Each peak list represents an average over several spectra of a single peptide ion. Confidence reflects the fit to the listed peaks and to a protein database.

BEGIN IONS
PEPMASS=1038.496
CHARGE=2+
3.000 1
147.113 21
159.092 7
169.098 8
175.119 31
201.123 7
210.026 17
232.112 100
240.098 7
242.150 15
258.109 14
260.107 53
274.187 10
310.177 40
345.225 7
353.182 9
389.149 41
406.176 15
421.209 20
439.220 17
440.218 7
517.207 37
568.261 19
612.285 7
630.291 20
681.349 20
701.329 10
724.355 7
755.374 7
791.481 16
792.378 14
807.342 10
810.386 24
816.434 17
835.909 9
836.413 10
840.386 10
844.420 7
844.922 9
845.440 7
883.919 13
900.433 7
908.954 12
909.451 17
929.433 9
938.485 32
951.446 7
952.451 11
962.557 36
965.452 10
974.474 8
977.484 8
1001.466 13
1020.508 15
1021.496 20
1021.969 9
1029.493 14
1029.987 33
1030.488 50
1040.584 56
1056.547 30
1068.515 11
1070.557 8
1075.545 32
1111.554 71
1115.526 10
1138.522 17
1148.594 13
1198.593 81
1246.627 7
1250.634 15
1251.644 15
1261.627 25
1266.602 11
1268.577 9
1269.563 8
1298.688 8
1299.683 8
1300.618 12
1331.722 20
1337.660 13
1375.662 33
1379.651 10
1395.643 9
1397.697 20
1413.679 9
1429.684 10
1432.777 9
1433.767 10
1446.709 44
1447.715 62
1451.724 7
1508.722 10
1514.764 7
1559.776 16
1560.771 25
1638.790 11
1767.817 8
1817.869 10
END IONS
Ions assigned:
  147.11 y1
  159.09 imm(W)
  232.11 a2
  240.10 int EQ-H2O
  242.15 int QL
  258.11 int EQ
  260.11 b2
  310.18 y2
  389.15 b3
  421.21 y3-H2O
  439.22 y3
  440.22 y3 isotope
  517.21 b4
  568.26 y4
  612.29 b5-H2O
  630.29 b5
  681.35 y5
  701.33 b6
  792.38 y6-H2O
  810.39 y6
  835.91 y13-NH3++
  836.41 y13-NH3++ isotope
  844.42 y13++
  844.92 y13++ isotope
  883.92 b14++
  900.43 y14-NH3++
  908.95 y14++
  909.45 y14++ isotope
  938.49 y7
  965.45 b15++
  1001.47 b8
  1029.49 precursor-H2O++
  1029.99 precursor-NH3++
  1030.49 precursor-NH3++ isotope
  1075.55 y8
  1138.52 b9
  1261.63 y9
  1266.60 b10
  1375.66 y10
  1395.64 b11
  1429.68 y11-NH3
  1446.71 y11
  1447.72 y11 isotope
  1508.72 b12
  1559.78 y12
  1560.77 y12 isotope
Candidates, best first:
#1 C(+57.02)VEQLANWHKELEEYK, 99%
Mods: carbamidomethylation on C1
Chemical formula: C92H138N24O29S
Intensity explained: 56%
Protein's organism: Escherichia coli
Order not fixed by the main ion series: C1-V2

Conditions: Sample: Escherichia coli. The method of fragmentation was HCD.